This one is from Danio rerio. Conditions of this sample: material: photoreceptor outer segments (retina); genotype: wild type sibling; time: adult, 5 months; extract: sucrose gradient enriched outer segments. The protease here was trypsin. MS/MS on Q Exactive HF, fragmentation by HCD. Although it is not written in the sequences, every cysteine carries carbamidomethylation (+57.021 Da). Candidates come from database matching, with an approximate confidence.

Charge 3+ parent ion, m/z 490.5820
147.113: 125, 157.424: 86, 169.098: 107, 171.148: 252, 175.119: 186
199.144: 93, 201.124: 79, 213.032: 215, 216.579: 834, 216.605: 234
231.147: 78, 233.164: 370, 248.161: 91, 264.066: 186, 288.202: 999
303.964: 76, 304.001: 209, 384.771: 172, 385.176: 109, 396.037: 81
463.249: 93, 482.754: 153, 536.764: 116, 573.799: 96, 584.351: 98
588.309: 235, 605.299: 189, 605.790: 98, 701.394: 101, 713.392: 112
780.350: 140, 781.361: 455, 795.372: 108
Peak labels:
- 175.119: y1
- 288.202: y2
- 588.309: y5
- 701.394: y6
- 463.249: y8^2
- 536.764: y9^2
- 605.299: y10^2
- 385.176: b6^2
- 233.164: a2
Leading candidate: FIHM[+15.9949]SHLNADIR (confidence 0.99)
Modifications: oxidation on M4
Formula: C64H100N20O18S
Monoisotopic mass: 1468.7245 Da
Error: -0.2 ppm
Matched intensity: 36%
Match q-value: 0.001
Measured neutral mass: 1468.724 Da